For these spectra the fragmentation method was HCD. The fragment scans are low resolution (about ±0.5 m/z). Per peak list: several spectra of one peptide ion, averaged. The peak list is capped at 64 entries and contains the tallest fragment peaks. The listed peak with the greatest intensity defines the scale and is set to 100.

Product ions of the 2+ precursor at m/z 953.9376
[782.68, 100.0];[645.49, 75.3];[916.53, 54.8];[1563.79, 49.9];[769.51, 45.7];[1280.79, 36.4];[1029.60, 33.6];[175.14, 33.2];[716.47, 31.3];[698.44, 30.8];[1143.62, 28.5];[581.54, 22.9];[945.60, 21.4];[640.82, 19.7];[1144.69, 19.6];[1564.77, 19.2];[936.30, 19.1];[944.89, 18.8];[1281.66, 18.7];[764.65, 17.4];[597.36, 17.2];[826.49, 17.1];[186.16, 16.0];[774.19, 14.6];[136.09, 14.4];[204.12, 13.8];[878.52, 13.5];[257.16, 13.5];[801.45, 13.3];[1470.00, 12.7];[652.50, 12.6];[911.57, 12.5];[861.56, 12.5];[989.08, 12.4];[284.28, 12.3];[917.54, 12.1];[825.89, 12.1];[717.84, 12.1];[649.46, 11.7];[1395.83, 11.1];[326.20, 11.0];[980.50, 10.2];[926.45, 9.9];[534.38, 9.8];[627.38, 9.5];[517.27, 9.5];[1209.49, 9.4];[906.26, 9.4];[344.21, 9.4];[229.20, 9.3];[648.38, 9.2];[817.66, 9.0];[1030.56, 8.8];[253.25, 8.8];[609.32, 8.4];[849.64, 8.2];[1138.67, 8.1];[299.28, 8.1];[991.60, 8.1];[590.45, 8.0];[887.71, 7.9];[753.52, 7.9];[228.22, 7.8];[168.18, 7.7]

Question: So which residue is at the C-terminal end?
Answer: R (arginine).

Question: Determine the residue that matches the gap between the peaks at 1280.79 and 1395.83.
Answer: Here the gap is 115.04, a match for aspartate (D) with its residue mass of 115.03.

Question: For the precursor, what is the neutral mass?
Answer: 1905.861 Da. Working: subtract the proton mass 1.00728 from the m/z, then multiply by 2.

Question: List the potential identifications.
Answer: GGAASPADHNIFATGSYDR
Conf.: 0.99
Lower-ranked matches: none

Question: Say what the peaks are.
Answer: 136.09 is immonium Y; 168.18 is b3-H2O; 175.14 is y1; 186.16 is b3; 229.20 is a4; 257.16 is b4; 326.20 is b5-H2O; 344.21 is b5; 597.36 is y5; 609.32 is b8-H2O; 627.38 is b8; 640.82 is y11^2+; 698.44 is y6; 769.51 is y7; 782.68 is y14^2+; 825.89 is y15^2+; 861.56 is y16^2+ or b10-NH3; 878.52 is b10; 916.53 is y8; 917.54 is y8 13C; 944.89 is parent-H2O^2+; 991.60 is b11; 1029.60 is y9; 1030.56 is y9 13C; 1138.67 is b12; 1143.62 is y10; 1144.69 is y10 13C; 1280.79 is y11; 1281.66 is y11 13C; 1395.83 is y12; 1563.79 is y14; 1564.77 is y14 13C

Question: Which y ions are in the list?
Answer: y1, y5, y6, y7, y8, y9, y10, y11, y12, y14 and y15.

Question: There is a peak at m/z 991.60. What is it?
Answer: It is b11 at m/z 991.60: the first 11 residues (GGAASPADHNI), charge 1+.

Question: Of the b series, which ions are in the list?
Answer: b3, b4, b5, b8, b10, b11 and b12.